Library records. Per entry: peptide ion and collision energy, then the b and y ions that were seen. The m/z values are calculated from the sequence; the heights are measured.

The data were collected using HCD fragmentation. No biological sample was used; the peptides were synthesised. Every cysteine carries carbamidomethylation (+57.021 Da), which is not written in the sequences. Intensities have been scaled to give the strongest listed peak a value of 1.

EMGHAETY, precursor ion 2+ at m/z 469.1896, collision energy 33
182.081|1.00 (y1), 283.129|0.24 (y2), 455.171|0.10 (b4), 526.208|0.18 (b5)
655.250|0.15 (b6), 677.289|0.05 (y6), 756.298|0.05 (b7)

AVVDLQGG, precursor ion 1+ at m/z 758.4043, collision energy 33
171.113|0.81 (b2), 261.119|0.29 (y3), 270.181|0.19 (b3), 374.203|0.12 (y4)
385.208|1.00 (b4), 489.230|0.03 (y5), 498.292|0.27 (b5), 626.351|0.06 (b6)
683.372|0.03 (b7)

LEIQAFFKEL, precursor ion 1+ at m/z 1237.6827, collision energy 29
243.134|0.38 (b2), 356.218|0.18 (b3), 389.239|0.34 (y3), 484.277|0.22 (b4)
536.308|0.37 (y4), 555.314|0.67 (b5), 683.376|0.41 (y5), 702.382|0.61 (b6)
754.413|0.34 (y6), 849.451|0.38 (b7), 882.472|0.13 (y7), 977.545|0.17 (b8)
995.556|0.23 (y8), 1106.588|1.00 (b9), 1124.599|0.09 (y9)

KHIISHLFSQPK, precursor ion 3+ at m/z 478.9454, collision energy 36
147.113|0.20 (y1), 244.166|1.00 (y2), 266.161|0.09 (b2), 358.714|0.11 (b6(2+))
372.224|0.02 (y3), 379.245|0.06 (b3), 415.256|0.06 (b7(2+)), 428.737|0.13 (y7(2+))
459.256|0.29 (y4), 472.253|0.10 (y8(2+)), 528.795|0.05 (y9(2+)), 532.306|0.02 (b9(2+))
585.338|0.07 (y10(2+)), 606.325|0.52 (y5), 716.420|0.10 (b6), 719.409|0.29 (y6)
856.468|0.07 (y7), 943.500|0.19 (y8), 1056.584|0.10 (y9)

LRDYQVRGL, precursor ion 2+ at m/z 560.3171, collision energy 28
132.102|0.07 (y1), 189.123|0.05 (y2), 270.192|0.10 (b2), 345.224|0.05 (y3)
466.259|0.32 (b7(2+)), 503.775|1.00 (y8(2+)), 548.283|0.04 (b4), 676.341|0.12 (b5)
735.415|0.20 (y6), 775.410|0.08 (b6), 850.442|0.36 (y7)

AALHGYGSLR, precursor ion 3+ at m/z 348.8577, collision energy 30
143.081|0.08 (b2), 175.119|0.13 (y1), 188.121|0.01 (y3(2+)), 288.203|0.05 (y2)
375.235|0.05 (y3), 395.204|0.93 (y7(2+)), 432.257|0.22 (y4), 450.246|0.02 (b5)
451.746|0.05 (y8(2+)), 487.264|0.06 (y9(2+)), 595.320|0.18 (y5), 652.341|1.00 (y6)
789.400|0.14 (y7)

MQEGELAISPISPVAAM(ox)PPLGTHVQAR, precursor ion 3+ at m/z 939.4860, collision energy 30
175.119|0.04 (y1), 246.156|0.01 (y2), 260.106|0.16 (b2), 374.215|0.05 (y3)
389.149|0.08 (b3), 446.170|0.01 (b4), 473.283|0.04 (y4), 489.778|0.06 (y9(2+))
538.304|0.35 (y10(2+)), 575.213|0.04 (b5), 610.342|0.03 (y5), 611.822|0.03 (y11(2+))
682.859|0.03 (y13(2+)), 688.297|0.06 (b6), 711.390|0.03 (y6), 759.334|0.11 (b7)
768.411|0.06 (y7), 780.919|0.13 (y15(2+)), 824.435|0.09 (y16(2+)), 872.418|0.07 (b8)
881.495|0.03 (y8), 929.504|0.15 (y18(2+)), 959.450|0.05 (b9), 973.020|0.13 (y19(2+))
978.548|0.15 (y9), 1029.562|0.03 (y20(2+)), 1065.080|0.03 (y21(2+)), 1075.601|1.00 (y10)
1121.622|0.01 (y22(2+)), 1222.636|0.11 (y11), 1293.673|0.08 (y12), 1364.710|0.07 (y13)
1560.832|0.07 (y15), 1647.864|0.01 (y16)

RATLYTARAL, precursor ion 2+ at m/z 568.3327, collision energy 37
132.102|0.33 (y1), 203.139|0.34 (y2), 228.146|0.11 (b2), 329.193|0.07 (b3)
353.698|0.11 (b6(2+)), 359.240|0.09 (y3), 430.277|0.11 (y4), 442.277|0.37 (b4)
467.267|1.00 (b8(2+)), 490.282|0.10 (y9(2+)), 502.785|0.23 (b9(2+)), 531.325|0.22 (y5)
605.341|0.65 (b5), 694.388|0.52 (y6), 706.388|0.61 (b6), 777.425|0.60 (b7)
807.472|0.33 (y7), 908.520|0.66 (y8), 979.557|0.78 (y9)

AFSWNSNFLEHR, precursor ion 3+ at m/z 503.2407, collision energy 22
219.113|0.14 (b2), 306.145|0.03 (b3), 312.178|0.02 (y2), 441.220|0.02 (y3)
451.728|0.01 (y7(2+)), 508.749|0.10 (y8(2+)), 554.305|0.02 (y4), 601.789|0.14 (y9(2+))
645.305|1.00 (y10(2+)), 718.839|0.07 (y11(2+)), 902.448|0.01 (y7), 1016.491|0.02 (y8)

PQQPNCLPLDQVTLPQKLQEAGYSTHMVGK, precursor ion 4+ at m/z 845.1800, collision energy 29
147.113|0.11 (y1), 204.134|0.11 (y2), 226.119|0.42 (b2), 303.203|0.11 (y3)
354.177|0.42 (b3), 434.243|0.11 (y4), 565.273|0.11 (b5), 571.302|0.11 (y5)
725.304|0.37 (b6), 759.382|0.16 (y7), 774.896|0.05 (y14(2+)), 777.398|0.05 (y21(3+))
838.388|1.00 (b7), 847.444|0.11 (y23(3+)), 887.451|0.95 (y16(2+)), 922.445|0.05 (y8)
943.993|0.21 (y17(2+)), 979.467|0.32 (y9), 994.517|0.47 (y18(2+)), 1044.051|0.11 (y19(2+))
1048.524|0.05 (b9), 1050.504|0.21 (y10), 1100.083|0.11 (b19(2+)), 1163.551|0.21 (b10)
1165.594|0.11 (y21(2+)), 1179.546|0.11 (y11), 1270.662|0.11 (y23(2+)), 1291.610|0.11 (b11)
1307.605|0.11 (y12)

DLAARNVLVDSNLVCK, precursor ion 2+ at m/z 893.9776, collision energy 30
147.113|0.14 (y1), 229.118|0.05 (b2), 300.155|0.02 (b3), 307.143|1.00 (y2)
406.212|0.28 (y3), 427.248|0.04 (b8(2+)), 476.782|0.07 (b9(2+)), 519.296|0.07 (y4)
527.294|0.03 (b5), 534.296|0.05 (b10(2+)), 577.812|0.07 (b11(2+)), 634.833|0.09 (b12(2+))
691.375|0.37 (b13(2+)), 720.371|0.26 (y6), 740.405|0.11 (b7), 779.922|0.05 (y14(2+))
835.398|0.19 (y7), 836.464|0.40 (y15(2+)), 853.489|0.24 (b8), 934.466|0.07 (y8)
952.557|0.41 (b9), 1047.550|0.07 (y9), 1067.584|0.51 (b10), 1154.616|0.07 (b11)
1260.662|0.02 (y11), 1268.659|0.27 (b12), 1381.743|0.27 (b13), 1480.812|0.53 (b14)
1640.842|0.06 (b15)

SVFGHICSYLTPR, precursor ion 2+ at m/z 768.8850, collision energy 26
175.119|0.05 (y1), 187.108|0.11 (b2), 272.172|0.21 (y2), 334.176|0.06 (b3)
373.219|0.14 (y3), 486.303|0.06 (y4), 528.257|0.24 (b5), 573.790|0.36 (y9(2+))
602.301|0.38 (y10(2+)), 641.341|0.30 (b6), 649.367|0.05 (y5), 675.835|1.00 (y11(2+))
725.369|0.06 (y12(2+)), 736.399|0.11 (y6), 801.371|0.06 (b7), 896.429|0.59 (y7)
1009.514|0.45 (y8), 1051.467|0.05 (b9), 1146.572|0.10 (y9), 1164.551|0.06 (b10)
1203.594|0.16 (y10), 1265.598|0.07 (b11), 1350.662|0.11 (y11)

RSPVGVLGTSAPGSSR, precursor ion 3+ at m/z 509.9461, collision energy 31
175.119|0.04 (y1), 252.132|0.29 (y5(2+)), 298.679|0.05 (b6(2+)), 349.183|0.01 (y3)
355.221|0.06 (b7(2+)), 383.732|0.09 (b8(2+)), 406.204|0.09 (y4), 440.262|0.01 (b4)
497.283|0.30 (b5), 503.257|1.00 (y5), 574.294|0.19 (y6), 596.352|0.74 (b6)
661.326|0.22 (y7), 709.436|0.24 (b7), 762.374|0.08 (y8), 766.457|0.15 (b8)
819.396|0.29 (y9), 867.505|0.01 (b9), 932.480|0.04 (y10), 1025.574|0.03 (b11)

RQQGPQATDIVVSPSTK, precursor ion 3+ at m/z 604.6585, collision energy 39
147.113|0.10 (y1), 207.116|0.04 (b3(2+)), 235.627|0.11 (b4(2+)), 248.160|0.25 (y2)
284.154|0.12 (b5(2+)), 285.167|0.15 (b2), 335.193|0.15 (y3), 348.183|0.10 (b6(2+))
383.701|0.17 (b7(2+)), 413.226|0.26 (b3), 432.245|1.00 (y4), 434.225|0.04 (b8(2+))
470.247|0.62 (b4), 491.739|0.05 (b9(2+)), 519.277|0.62 (y5), 567.300|0.08 (b5)
618.346|0.59 (y6), 695.358|0.54 (b6), 717.414|0.45 (y7), 739.392|0.05 (b14(2+))
766.395|0.19 (b7), 830.498|0.13 (y8), 867.443|0.05 (b8), 945.525|0.08 (y9)
982.470|0.84 (b9), 1046.573|0.05 (y10), 1095.554|0.08 (b10), 1117.610|0.02 (y11)
1194.623|0.02 (b11)